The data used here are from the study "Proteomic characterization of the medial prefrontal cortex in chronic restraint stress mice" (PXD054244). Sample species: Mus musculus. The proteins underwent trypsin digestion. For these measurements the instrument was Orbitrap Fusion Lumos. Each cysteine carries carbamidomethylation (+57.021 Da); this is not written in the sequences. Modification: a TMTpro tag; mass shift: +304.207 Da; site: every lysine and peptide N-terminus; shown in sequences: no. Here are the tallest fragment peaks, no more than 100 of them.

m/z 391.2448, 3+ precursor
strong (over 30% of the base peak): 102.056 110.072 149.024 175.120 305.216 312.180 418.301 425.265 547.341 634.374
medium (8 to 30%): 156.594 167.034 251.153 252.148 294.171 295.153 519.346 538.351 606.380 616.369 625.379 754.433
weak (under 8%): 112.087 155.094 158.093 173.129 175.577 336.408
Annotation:
175.120  y1
312.180  y2
156.594  y2 2+
425.265  y3
538.351  y4
625.379  y5
754.433  y6
252.148  y6 3+
418.301  b1
547.341  b2
634.374  b3
158.093  y1-NH3
294.171  y2-H2O
295.153  y2-NH3
616.369  b3-H2O
519.346  a2
606.380  a3
251.153  internal-LH
102.056  immonium E
110.072  immonium H
112.087  immonium R-NH3
305.216  whole tag
Rank 1: LESLLHR (low, 45%); else LESILHR (low, 45%); else LESLIHR (very low, 5%)
I/L variants: identical fragment masses.